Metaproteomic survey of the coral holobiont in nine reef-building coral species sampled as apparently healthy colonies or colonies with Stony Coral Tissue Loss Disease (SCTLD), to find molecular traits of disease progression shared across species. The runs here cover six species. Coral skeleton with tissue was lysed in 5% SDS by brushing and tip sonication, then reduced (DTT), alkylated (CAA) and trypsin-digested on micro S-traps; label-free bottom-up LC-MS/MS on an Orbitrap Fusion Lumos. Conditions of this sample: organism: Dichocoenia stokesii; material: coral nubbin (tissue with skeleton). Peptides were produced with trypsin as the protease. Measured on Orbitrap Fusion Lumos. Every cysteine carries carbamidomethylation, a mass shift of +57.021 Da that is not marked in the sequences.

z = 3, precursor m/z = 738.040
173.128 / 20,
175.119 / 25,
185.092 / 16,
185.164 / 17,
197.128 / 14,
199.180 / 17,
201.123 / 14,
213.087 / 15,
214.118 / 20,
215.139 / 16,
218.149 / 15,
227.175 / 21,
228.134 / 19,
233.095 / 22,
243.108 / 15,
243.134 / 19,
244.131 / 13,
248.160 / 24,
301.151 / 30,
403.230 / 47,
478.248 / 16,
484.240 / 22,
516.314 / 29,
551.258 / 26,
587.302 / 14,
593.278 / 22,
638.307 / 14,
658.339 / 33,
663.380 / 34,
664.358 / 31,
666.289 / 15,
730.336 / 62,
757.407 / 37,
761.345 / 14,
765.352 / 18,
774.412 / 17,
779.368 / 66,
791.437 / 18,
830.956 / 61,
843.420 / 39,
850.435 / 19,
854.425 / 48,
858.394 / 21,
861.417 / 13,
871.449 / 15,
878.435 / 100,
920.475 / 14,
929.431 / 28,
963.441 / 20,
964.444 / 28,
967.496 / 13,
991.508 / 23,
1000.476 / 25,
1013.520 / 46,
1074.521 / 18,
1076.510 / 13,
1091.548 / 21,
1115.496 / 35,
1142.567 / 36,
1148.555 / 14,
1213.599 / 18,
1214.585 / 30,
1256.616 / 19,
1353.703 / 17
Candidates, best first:
1) KDLTEAVNQAEGIIHDTETK [99%]
Formula: C93H154N26O36; Monoisotopic mass: 2211.1019 Da; Intensity explained: 27%; Cleavages seen: 14 of 19
Peak annotations: {"y6": 730.336, "b8-NH3": 854.425, "y9": 1013.520, "y7": 843.420, "b7": 757.407, "y10": 1142.567, "b6": 658.339, "y2": 248.160, "y5": 593.278, "b12": 1256.616, "y11": 1213.599, "y4": 478.248, "b8": 871.449, "b5": 587.302, "b2": 244.131}